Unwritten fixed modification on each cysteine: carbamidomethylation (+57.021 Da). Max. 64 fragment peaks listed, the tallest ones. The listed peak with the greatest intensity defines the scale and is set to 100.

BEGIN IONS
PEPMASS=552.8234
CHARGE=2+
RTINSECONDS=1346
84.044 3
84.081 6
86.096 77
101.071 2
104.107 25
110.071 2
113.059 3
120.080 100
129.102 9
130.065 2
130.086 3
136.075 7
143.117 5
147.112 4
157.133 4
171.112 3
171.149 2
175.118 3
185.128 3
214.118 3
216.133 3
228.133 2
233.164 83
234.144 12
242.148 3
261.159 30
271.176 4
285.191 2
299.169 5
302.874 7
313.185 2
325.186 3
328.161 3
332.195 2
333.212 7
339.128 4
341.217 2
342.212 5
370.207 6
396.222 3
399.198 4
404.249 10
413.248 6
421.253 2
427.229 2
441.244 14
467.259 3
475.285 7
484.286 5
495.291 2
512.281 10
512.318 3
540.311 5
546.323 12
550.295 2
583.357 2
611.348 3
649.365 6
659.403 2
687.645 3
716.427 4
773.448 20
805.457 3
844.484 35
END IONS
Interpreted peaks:
mz,ion
147.112,y1 +K
234.144,y2 +S
333.212,y3 +V
404.249,y4 +A
475.285,y5 +A
546.323,y6 +A
659.403,y7 +I
716.427,y8 +G
773.448,y9 +G
844.484,y10 +A
261.159,b2 +FL
332.195,b3 +A
129.102,y1-H2O
130.086,y1-NH3
216.133,y2-H2O
233.164,a2
143.117,int(GI-CO)
157.133,int(LA-CO)
171.112,int(GI)
185.128,int(LA)
214.118,int(AAA)
228.133,int(GGI)
242.148,int(LAG)
299.169,int(LAGG)
313.185,int(GIAA)
84.081,immonium K-NH3
86.096,immonium L/I
120.080,immonium F
Leading candidate: FLAGGIAAAVSK (secure, 99%)
Theoretical neutral mass: 1103.6339 Da
Share of listed intensity explained: 74%
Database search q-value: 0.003
Protein: ADP/ATP translocase 1 (Slc25a4, P48962)
Protein positions: 12-23
Taxon: Mus musculus

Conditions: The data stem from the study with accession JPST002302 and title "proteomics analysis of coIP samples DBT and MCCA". Sample origin: Mus musculus. Sample details: genotype: wild type; treatment: anti-DBT antibody pull-down. The digest was prepared with trypsin. MS instrument: Q Exactive | fragmentation: HCD.